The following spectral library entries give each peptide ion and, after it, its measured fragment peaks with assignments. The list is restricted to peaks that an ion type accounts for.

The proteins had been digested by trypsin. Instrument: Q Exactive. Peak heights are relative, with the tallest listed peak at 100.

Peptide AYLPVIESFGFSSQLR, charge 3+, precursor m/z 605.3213
120.081 <100> (imm F)
136.076 <38> (imm Y)
169.134 <36> (int(PV-CO))
175.119 <8> (y1)
197.128 <43> (int(PV))
207.113 <71> (a2)
235.108 <55> (b2)
242.150 <42> (int(QL))
288.205 <6> (y2)
310.212 <22> (int(LPV))
439.254 <6> (int(PVIE))
503.294 <25> (y4)
544.313 <5> (b5)
590.326 <59> (y5)
737.390 <25> (y6)
794.415 <70> (y7)
941.487 <8> (y8)
1028.521 <25> (y9)
1157.559 <17> (y10)
1270.636 <12> (y11)
Conf.: 0.99

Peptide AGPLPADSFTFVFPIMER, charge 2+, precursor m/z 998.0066
141.103 <5> (int(PA-CO))
169.098 <5> (int(PA))
175.119 <15> (y1)
183.150 <23> (int(PL-CO))
211.145 <11> (int(PL))
226.118 <81> (b3)
284.124 <26> (int(PAD))
311.207 <43> (a4)
339.202 <6> (b4)
371.157 <7> (int(PADS))
518.225 <4> (int(PADSF))
628.318 <4> (y5-NH3)
645.338 <36> (y5)
792.407 <40> (y6)
828.914 <4> (y14 2+)
829.418 <6> (y14 2+ isotope)
891.472 <15> (y7)
1038.545 <24> (y8)
1139.591 <32> (y9)
1286.663 <5> (y10)
1488.720 <15> (y12)
1656.808 <67> (y14)
1657.816 <100> (y14 isotope)
Conf.: 0.99

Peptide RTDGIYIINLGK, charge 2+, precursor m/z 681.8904
129.102 <59> (y1-H2O)
130.086 <23> (y1-NH3)
136.076 <25> (imm Y)
147.113 <45> (y1)
186.124 <26> (y2-H2O)
187.107 <9> (y2-NH3)
204.134 <94> (y2)
228.134 <33> (int(IN))
317.217 <42> (y3)
373.183 <40> (b3)
414.232 <11> (y4-NH3)
431.262 <43> (y4)
515.291 <10> (a5)
543.288 <28> (b5)
673.380 <12> (precursor-NH3 2+)
706.350 <72> (b6)
791.442 <30> (a7)
819.440 <99> (b7)
904.524 <24> (a8)
932.516 <63> (b8)
1046.563 <100> (b9)
1131.655 <47> (a10)
1159.645 <12> (b10)
1216.669 <30> (b11)
Conf.: 0.99